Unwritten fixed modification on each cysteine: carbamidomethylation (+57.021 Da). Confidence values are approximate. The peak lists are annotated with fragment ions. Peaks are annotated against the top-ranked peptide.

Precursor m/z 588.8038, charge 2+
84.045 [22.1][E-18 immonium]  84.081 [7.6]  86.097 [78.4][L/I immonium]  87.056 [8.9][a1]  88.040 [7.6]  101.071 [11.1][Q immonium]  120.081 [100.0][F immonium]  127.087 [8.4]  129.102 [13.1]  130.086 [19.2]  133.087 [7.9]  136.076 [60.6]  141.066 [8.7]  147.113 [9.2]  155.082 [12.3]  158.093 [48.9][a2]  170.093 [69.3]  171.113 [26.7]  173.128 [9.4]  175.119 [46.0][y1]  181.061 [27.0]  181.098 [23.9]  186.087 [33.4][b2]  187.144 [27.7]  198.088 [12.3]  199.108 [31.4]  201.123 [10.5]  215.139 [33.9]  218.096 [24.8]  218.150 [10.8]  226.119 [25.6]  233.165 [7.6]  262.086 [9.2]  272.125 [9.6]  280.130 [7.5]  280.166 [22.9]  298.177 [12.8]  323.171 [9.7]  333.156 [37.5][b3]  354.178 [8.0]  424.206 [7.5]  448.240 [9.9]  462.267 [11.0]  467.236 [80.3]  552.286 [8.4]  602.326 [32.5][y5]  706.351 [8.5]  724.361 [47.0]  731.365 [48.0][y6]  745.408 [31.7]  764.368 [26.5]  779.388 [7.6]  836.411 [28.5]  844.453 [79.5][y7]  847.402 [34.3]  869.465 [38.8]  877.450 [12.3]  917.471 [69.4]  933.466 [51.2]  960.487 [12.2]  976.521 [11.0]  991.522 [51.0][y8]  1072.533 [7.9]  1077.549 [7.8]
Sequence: NAFLEQEVAR
Match probability: 99%
Chemical formula: C51H81N15O17 | Mass error: -0.4 ppm | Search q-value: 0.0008 | Protein's organism: Synechocystis sp. | Neutral mass: 1175.593 Da | Order taken from the database: N1-A2, Q6-A9

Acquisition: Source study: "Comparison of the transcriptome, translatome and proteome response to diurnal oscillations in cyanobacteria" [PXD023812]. Sample origin: Synechocystis sp. PCC 6803 substr. GT-I. Conditions of this sample: strain: PCC 6803 substrain GT-I; material: cells; medium: BG-11; setting: turbidostat photobioreactor, artificial day-night light regime, 7% CO2. The digesting enzyme was trypsin. Instrument: Q Exactive HF; fragmentation: HCD.